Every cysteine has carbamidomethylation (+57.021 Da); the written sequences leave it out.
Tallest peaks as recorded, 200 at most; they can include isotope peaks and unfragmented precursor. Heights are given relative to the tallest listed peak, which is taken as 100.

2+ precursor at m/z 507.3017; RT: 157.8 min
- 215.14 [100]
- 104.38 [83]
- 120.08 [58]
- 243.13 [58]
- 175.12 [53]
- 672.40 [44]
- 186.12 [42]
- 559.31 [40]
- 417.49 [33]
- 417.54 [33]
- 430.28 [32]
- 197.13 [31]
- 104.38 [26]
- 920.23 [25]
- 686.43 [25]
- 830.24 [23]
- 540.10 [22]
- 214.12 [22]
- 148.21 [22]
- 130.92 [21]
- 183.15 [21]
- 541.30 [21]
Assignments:
* 175.12 = y1 +R
* 430.28 = y4 +LAA
* 559.31 = y5 +E
* 672.40 = y6 +L
* 243.13 = b2 +EL
* 541.30 = y5-H2O
* 215.14 = a2
Best candidate: ELVLELAAR [0.99]
PTMs: none
Calculated monoisotopic mass: 1012.5917 Da
Mass error: -2.8 ppm
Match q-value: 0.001
Protein's organism: Bordetella bronchiseptica
Observed mass: 1012.589 Da

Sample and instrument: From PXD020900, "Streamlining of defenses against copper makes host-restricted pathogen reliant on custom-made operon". Sample from Bordetella bronchiseptica. The sample: material: cells; medium: Stainer-Scholte medium. Digestion was done with trypsin. Measured on Q Exactive.